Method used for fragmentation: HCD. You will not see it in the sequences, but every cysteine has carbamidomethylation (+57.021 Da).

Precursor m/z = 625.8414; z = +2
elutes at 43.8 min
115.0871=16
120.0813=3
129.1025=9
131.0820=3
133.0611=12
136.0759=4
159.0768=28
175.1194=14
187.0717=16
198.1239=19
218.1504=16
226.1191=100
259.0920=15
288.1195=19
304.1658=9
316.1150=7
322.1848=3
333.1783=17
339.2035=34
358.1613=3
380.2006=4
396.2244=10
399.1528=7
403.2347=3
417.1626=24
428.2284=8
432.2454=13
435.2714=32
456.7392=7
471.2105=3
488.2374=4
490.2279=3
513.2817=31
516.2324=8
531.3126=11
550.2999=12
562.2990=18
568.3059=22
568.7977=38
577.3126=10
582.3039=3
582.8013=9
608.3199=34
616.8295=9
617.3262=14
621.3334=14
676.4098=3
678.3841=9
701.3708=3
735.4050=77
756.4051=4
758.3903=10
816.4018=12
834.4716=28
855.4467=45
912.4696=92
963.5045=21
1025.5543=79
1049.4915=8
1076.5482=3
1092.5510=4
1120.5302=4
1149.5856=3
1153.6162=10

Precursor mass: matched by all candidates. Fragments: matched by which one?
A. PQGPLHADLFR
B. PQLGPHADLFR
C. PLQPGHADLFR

B, sequence PQLGPHADLFR. b and y ions with a match: 14 for A, 20 for B and 14 for C.

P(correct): 99%
Identified fragments: y1 175.1194; y2 322.1848; y3 435.2714; y4 550.2999; y5 621.3334; y6 758.3903; y7 855.4467; y7²⁺ 428.2284; y8 912.4696; y8²⁺ 456.7392; y9 1025.5543; y9²⁺ 513.2817; y10 1153.6162; y10²⁺ 577.3126; b2 226.1191; b3 339.2035; b4 396.2244; b7 701.3708; b8 816.4018; b10 1076.5482; y10-H2O²⁺ 568.3059; y10-NH3²⁺ 568.7977; a2 198.1239; precursor-H2O²⁺ 616.8295; precursor-NH3²⁺ 617.3262; AD-CO internal 159.0768; AD internal 187.0717; immonium F 120.0813